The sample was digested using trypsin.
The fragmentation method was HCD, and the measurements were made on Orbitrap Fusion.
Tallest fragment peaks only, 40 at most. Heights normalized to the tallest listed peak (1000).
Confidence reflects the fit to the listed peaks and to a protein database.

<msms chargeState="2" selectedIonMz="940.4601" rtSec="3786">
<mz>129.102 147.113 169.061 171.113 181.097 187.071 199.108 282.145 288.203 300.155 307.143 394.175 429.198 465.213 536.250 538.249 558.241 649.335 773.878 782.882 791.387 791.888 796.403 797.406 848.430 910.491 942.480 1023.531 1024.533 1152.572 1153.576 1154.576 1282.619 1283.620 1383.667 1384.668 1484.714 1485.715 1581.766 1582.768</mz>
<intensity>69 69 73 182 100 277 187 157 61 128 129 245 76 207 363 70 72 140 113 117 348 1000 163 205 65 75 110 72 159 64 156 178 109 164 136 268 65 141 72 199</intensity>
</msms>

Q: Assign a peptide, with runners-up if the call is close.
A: EGLPTTEENLFIAASC[Carbamidomethyl]K
Confidence in the match: almost certain

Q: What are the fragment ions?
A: 129.102 = y1-H2O | 147.113 = y1 | 169.061 = b2-H2O | 187.071 = b2 | 282.145 = b3-H2O | 300.155 = b3 | 307.143 = y2 | 394.175 = y3 | 429.198 = internal PTTE | 465.213 = y4 | 536.250 = y5 | 558.241 = internal PTTEE | 649.335 = y6 | 796.403 = y7 | 1023.531 = y9 | 1152.572 = y10

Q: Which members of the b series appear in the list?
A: b2 and b3.

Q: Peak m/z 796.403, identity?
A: The peak at m/z 796.403 is y7: the last 7 residues (FIAASCK), charge 1+.

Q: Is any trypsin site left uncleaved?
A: No.

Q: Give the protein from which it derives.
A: Oxaloacetate decarboxylase alpha chain (SMUL_0789, A0AA86E1R8, Sulfurospirillum multivorans), residues 434 to 450.